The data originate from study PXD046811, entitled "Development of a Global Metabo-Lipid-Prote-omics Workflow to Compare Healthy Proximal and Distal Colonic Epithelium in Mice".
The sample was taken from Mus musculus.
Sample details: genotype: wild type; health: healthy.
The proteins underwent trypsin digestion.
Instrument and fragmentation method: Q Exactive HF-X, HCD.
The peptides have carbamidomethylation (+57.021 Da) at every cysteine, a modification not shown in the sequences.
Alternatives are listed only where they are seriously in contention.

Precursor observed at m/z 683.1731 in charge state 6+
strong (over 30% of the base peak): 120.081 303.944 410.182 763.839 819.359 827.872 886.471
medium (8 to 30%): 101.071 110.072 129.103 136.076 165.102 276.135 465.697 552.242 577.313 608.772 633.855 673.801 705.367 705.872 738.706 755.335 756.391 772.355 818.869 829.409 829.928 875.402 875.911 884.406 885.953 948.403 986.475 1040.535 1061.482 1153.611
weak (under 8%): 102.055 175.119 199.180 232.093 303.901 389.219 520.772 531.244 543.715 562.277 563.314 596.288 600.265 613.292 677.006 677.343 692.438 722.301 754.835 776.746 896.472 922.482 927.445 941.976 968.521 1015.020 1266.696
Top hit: QAKDECSFHIFYQLLGGAGEQLKADLLLEPCSHYR - strong, 90%
Calculated mass: 4092.9826 Da; Precursor error: +3.0 ppm; Share of listed intensity explained: 58%; Cleavages seen: 13 of 34; Protein: Myosin-14 (Myh14, Q6URW6); Neutral mass: 4092.995 Da; Residues the ladder does not order: Q1-H9, F11-Y12, G16-A18, G19-L27, S32-Y34
Fragment matches:
819.359	y6
827.872	b13 2+
410.182	y6 2+
120.081	Imm-F
763.839	b12 2+
738.706	y20 3+
884.406	b14 2+
948.403	y7
136.076	Imm-Y
875.911	b14-NH3 2+
1061.482	y8
673.801	b11-NH3 2+
755.335	b12-NH3 2+
608.772	b10 2+
552.242	b9 2+
465.697	y7-H2O 2+
101.071	a1
875.402	b14-H2O 2+
818.869	b13-H2O 2+
110.072	Imm-H
754.835	b12-H2O 2+
677.343	y17 3+ M+1
531.244	y8 2+
722.301	y5
175.119	y1
1015.020	y17 2+
562.277	y4
600.265	b10-NH3 2+
543.715	b9-NH3 2+
102.055	Imm-E
677.006	y17 3+